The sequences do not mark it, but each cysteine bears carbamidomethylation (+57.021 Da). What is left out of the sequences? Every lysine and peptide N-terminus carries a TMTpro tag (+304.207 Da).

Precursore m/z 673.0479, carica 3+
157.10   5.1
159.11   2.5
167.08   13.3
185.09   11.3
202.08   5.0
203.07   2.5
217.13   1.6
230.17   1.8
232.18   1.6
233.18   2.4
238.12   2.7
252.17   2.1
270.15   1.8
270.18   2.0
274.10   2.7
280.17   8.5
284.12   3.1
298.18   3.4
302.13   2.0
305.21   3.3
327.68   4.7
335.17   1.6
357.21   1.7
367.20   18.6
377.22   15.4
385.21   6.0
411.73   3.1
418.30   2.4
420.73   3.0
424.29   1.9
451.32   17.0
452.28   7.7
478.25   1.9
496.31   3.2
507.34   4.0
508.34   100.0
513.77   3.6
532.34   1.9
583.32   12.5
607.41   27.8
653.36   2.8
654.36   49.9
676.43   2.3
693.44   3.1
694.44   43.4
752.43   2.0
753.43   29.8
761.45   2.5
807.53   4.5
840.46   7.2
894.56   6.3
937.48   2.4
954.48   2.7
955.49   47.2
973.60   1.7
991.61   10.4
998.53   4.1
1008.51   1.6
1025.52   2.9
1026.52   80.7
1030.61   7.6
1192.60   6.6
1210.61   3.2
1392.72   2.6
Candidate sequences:
1. FMAVSDAPSLSVGK (99%)
PTMs: only the fixed ones | Formula: C78[13C]14H151N17[15N]4O26S | Calculated mass: 2016.1211 Da | Precursor error: +0.4 ppm | Cleavages seen: 13 of 13 | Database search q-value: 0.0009 | Species: Mus musculus | Neutral mass: 2016.122 Da | Stretches of unproven order: none
Fragment matches:
157.10   5.1 = internal-VG
159.11   2.5 = ?
167.08   13.3 = internal-PS-H2O
185.09   11.3 = internal-PS
202.08   5.0 = ?
203.07   2.5 = internal-SD
217.13   1.6 = ?
230.17   1.8 = ?
232.18   1.6 = ?
233.18   2.4 = ?
238.12   2.7 = ?
252.17   2.1 = ?
270.15   1.8 = ?
270.18   2.0 = ?
274.10   2.7 = internal-SDA
280.17   8.5 = internal-PSL-H2O
284.12   3.1 = internal-DAP
298.18   3.4 = internal-PSL
302.13   2.0 = internal-VSD
305.21   3.3 = tag ion
327.68   4.7 = ?
335.17   1.6 = ?
357.21   1.7 = internal-LSVG
367.20   18.6 = ?
377.22   15.4 = ?
385.21   6.0 = internal-PSLS
411.73   3.1 = ?
418.30   2.4 = ?
420.73   3.0 = ?
424.29   1.9 = a(1)
451.32   17.0 = y(1)
452.28   7.7 = b(1)
478.25   1.9 = ?
496.31   3.2 = y(7)++
507.34   4.0 = ?
508.34   100.0 = y(2)
513.77   3.6 = ?
532.34   1.9 = ?
583.32   12.5 = b(2)
607.41   27.8 = y(3)
653.36   2.8 = ?
654.36   49.9 = b(3)
676.43   2.3 = y(4)-H2O
693.44   3.1 = ?
694.44   43.4 = y(4)
752.43   2.0 = ?
753.43   29.8 = b(4)
761.45   2.5 = ?
807.53   4.5 = y(5)
840.46   7.2 = b(5)
894.56   6.3 = y(6)
937.48   2.4 = b(6)-H2O
954.48   2.7 = ?
955.49   47.2 = b(6)
973.60   1.7 = y(7)-H2O
991.61   10.4 = y(7)
998.53   4.1 = a(7)
1008.51   1.6 = b(7)-H2O
1025.52   2.9 = ?
1026.52   80.7 = b(7)
1030.61   7.6 = ?
1192.60   6.6 = b(9)-H2O
1210.61   3.2 = b(9)
1392.72   2.6 = b(11)-H2O

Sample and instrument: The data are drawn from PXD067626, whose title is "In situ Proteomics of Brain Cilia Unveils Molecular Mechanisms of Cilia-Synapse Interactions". Species of origin: Mus musculus. The sample: extract: streptavidin-enriched biotinylated proteins; fraction: fraction 9. Protein cleavage by trypsin. Fragmentation by HCD.